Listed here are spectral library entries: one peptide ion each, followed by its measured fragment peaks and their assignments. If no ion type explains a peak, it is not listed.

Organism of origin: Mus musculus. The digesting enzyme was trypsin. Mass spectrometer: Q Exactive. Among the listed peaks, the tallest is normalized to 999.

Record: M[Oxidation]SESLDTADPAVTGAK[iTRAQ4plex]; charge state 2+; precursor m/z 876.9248
{520.322, 999} "y4"; {291.214, 880} "y1"; {787.481, 855} "y7"
{235.075, 719} "b2"; {419.274, 604} "y3"; {171.077, 417} "b2-CH4SO"
{169.097, 399} "internal PA"; {362.252, 343} "y2"; {300.119, 252} "b3-CH4SO"
{217.082, 245} "internal SE"; {619.390, 237} "y5"; {364.118, 234} "b3"
{145.109, 212} "tag ion"; {286.104, 205} "internal SES-H2O"; {207.080, 197} "a2"
{199.071, 147} "internal SE-H2O"; {284.124, 143} "internal ADP"; {433.138, 140} "b4-H2O"
{268.166, 139} "internal PAV"; {217.064, 134} "b2-H2O"; {141.102, 130} "internal PA-CO"
{201.123, 126} "internal SL"; {173.129, 107} "internal SL-CO"; {346.107, 103} "b3-H2O"
{690.425, 103} "y6"; {102.055, 102} "imm E"; {270.109, 101} "internal DTA-H2O"
{189.087, 94} "internal SE-CO"; {316.150, 87} "internal SLD"; {769.471, 85} "y7-H2O"
{288.119, 76} "internal DTA"; {213.087, 76} "internal DP"; {902.508, 69} "y8"
{304.114, 64} "internal SES"; {330.166, 63} "internal ESL"; {451.148, 62} "b4"
{312.155, 58} "internal ESL-H2O"
Estimated confidence: very high

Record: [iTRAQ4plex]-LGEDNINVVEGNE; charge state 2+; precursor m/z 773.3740
{673.328, 999} "b5"; {559.284, 564} "b4"; {145.110, 367} "tag ion"
{444.258, 245} "b3"; {102.056, 218} "imm E"; {900.454, 146} "b7"
{786.410, 130} "b6"; {258.192, 119} "b1"; {245.077, 100} "y2-NH3"
{416.262, 89} "a3"; {645.332, 87} "a5"; {130.050, 81} "y1-H2O"
{230.197, 77} "a1"; {758.417, 75} "a6"; {656.300, 75} "b5-NH3"
{148.060, 72} "y1"; {315.214, 70} "b2"
Estimated confidence: very high